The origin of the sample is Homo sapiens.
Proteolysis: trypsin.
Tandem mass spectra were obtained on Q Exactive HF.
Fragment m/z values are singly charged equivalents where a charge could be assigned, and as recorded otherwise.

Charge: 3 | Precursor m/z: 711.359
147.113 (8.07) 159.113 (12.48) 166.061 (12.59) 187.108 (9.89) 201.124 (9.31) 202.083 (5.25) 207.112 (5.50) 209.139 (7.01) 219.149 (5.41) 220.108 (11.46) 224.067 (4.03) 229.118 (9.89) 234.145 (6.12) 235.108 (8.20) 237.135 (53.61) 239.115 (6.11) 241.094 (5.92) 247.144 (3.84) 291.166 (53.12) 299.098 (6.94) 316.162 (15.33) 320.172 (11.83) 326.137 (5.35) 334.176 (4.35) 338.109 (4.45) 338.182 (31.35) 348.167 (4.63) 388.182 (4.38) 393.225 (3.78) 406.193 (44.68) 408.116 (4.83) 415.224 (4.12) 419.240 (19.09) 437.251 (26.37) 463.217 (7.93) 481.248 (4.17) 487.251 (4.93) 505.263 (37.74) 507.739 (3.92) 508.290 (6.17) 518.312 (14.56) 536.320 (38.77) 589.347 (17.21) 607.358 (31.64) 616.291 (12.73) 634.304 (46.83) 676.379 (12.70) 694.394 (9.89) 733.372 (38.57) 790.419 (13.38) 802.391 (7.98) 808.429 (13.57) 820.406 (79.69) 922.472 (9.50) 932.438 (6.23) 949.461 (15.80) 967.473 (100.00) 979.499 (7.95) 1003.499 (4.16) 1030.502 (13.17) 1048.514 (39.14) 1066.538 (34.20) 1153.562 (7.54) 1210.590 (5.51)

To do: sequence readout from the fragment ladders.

The precursor, m/z 711.359 with charge state 3+, has neutral mass 2131.055 Da.

With water plus a proton (19.018) as the starting point, the y ladder from the C-terminus reads:
y1 147.113: +128.095 = K
y2 234.145: +87.032 = S
y3 291.166: +57.021 = G
y4 406.193: +115.027 = D
y5 505.263: +99.070 = V
y6 634.304: +129.041 = E
y7 733.372: +99.068 = V
y8 820.406: +87.034 = S
y9 967.473: +147.067 = F
y(n) 1153.562: +186.089 = tentatively W, or S + V, order unknown
y(n) 1210.590: +57.028 = G
The whole peptide (MH+) lies 921.47 above the last y ion, matching a gap that this step does not resolve

b ions in order from the N-terminus, measured from a proton (1.007):
b2 237.135: +236.128 = tentatively H + V, order unknown
b3 338.182: +101.047 = T
b4 437.251: +99.069 = V
b5 536.320: +99.069 = V
b6 607.358: +71.038 = A
b7 694.394: +87.036 = S
b8 808.429: +114.035 = N
b9 922.472: +114.043 = N
b10 979.499: +57.027 = G
b11 1066.538: +87.039 = S

Given the precursor mass, the b ion at 1066.538 and the y ion at 967.473 break bonds that are 99.06 apart: V

These singly charged ions give only part of the sequence: <236.128>TVVASNNGSVFSVEVDGSK.

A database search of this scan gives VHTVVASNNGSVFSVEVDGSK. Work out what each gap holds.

The gap of 236.128 is VH, calculated 236.127.
Calculated mass 2131.055 Da; observed 2131.055 Da.

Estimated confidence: firm
Interpreted peaks:
| m/z | ion |
|---|---|
| 147.113 | y1+ |
| 234.145 | y2+ |
| 291.166 | y3+ |
| 406.193 | y4+ |
| 505.263 | y5+ |
| 634.304 | y6+ |
| 733.372 | y7+ |
| 820.406 | y8+ |
| 967.473 | y9+ |
| 1153.562 | y11+ |
| 1210.590 | y12+ |
| 237.135 | b2+ |
| 338.182 | b3+ |
| 437.251 | b4+ |
| 536.320 | b5+ |
| 607.358 | b6+ |
| 694.394 | b7+ |
| 808.429 | b8+ |
| 922.472 | b9+ |
| 979.499 | b10+ |
| 1066.538 | b11+ |
| 388.182 | y4-H2O+ |
| 487.251 | y5-H2O+ |
| 616.291 | y6-H2O+ |
| 802.391 | y8-H2O+ |
| 949.461 | y9-H2O+ |
| 320.172 | b3-H2O+ |
| 419.240 | b4-H2O+ |
| 518.312 | b5-H2O+ |
| 589.347 | b6-H2O+ |
| 676.379 | b7-H2O+ |
| 790.419 | b8-H2O+ |
| 481.248 | b10-H2O++ |
| 1048.514 | b11-H2O+ |
| 209.139 | a2+ |
| 159.113 | int SV-CO |
| 187.108 | int SV |
| 201.124 | int TV |
| 202.083 | int SN |
| 207.112 | int FS-CO |
| 219.149 | int VF-CO |
| 229.118 | int VE |
| 235.108 | int FS |
| 239.115 | int HT |
| 247.144 | int VF |
| 334.176 | int SVF |
| 463.217 | int FSVE |